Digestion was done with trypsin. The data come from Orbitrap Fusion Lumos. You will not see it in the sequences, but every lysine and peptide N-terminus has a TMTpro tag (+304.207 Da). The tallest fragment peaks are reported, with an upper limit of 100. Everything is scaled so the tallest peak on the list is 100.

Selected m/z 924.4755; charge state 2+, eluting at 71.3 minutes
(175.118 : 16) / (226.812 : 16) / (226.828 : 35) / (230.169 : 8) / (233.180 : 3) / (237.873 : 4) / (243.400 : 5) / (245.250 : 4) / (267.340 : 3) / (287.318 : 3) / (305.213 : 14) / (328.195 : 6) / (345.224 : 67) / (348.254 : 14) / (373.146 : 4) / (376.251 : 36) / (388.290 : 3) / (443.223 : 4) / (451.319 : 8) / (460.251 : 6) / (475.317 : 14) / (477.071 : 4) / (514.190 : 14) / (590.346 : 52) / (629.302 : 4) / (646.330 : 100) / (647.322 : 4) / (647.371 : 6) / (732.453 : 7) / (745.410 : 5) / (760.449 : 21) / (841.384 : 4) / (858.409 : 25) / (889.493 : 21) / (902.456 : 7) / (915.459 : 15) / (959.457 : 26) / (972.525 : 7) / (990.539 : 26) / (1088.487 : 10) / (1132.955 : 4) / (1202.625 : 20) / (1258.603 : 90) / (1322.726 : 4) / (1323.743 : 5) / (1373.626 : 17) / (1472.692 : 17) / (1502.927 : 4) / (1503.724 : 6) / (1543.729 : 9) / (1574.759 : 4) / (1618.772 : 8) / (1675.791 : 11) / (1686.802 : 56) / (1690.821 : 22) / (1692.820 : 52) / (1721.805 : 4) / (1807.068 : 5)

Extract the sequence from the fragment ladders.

The precursor, m/z 924.4755 with charge state 2+, has neutral mass 1846.936 Da.

For the y series, read from the C-terminus and start from water plus a proton (19.018):
y1 175.118: +156.100 = R
y3 345.224: +170.106 = a gap consistent with A + V, or G + L/I
y4 460.251: +115.027 = D
y5 646.330: +186.079 = W
y7 858.409: +212.079 = a gap consistent with D + P
y8 959.457: +101.048 = T
y ion 1258.603: +299.146 = a gap consistent with L/I + W
y ion 1373.626: +115.023 = D
y ion 1472.692: +99.066 = V
What is left from the last y ion to MH+: 375.25 = A with the terminal +304.21

b ions read from the N-terminal end; the starting point is a proton (1.007):
b1 376.251: +375.244 = A with the terminal +304.21
b2 475.317: +99.066 = V
b3 590.346: +115.029 = D
b4 647.371: +57.025 = G
b5 760.449: +113.078 = L/I
b6 889.493: +129.044 = E
b7 990.539: +101.046 = T
b9 1202.625: +212.086 = a gap consistent with D + P
b11 1503.724: +301.099 = a gap consistent with D + W
b12 1574.759: +71.035 = A
Final b -> MH+ less water: 255.17 = a gap consistent with R + V

Given the precursor mass, the b ion at 1574.759 and the y ion at 175.118 break bonds that are 99.07 apart: V

From these steps alone: AVDGLET[212.086]WDAVR. Leu and Ile weigh the same, so both are written L.

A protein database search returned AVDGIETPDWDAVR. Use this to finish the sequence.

Gap 212.086 -> PD (212.080)
Calculated mass 1846.939 Da; observed 1846.936 Da.

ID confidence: near certain
Peak assignments:
ion	m/z
y5	646.330
y11	1258.603
y3	345.224
b3	590.346
b1	376.251
y8	959.457
b7	990.539
y7	858.409
b6	889.493
b5	760.449
b9	1202.625
y12	1373.626
y13	1472.692
y1	175.118
b2	475.317
intact tag	305.213
a1	348.254
internal PDWD	514.190
a5	732.453
b7-18	972.525
b11	1503.724
y4	460.251
y3-17	328.195
b4	647.371
y4-17	443.223
b12	1574.759
y7-17	841.384
y5-17	629.302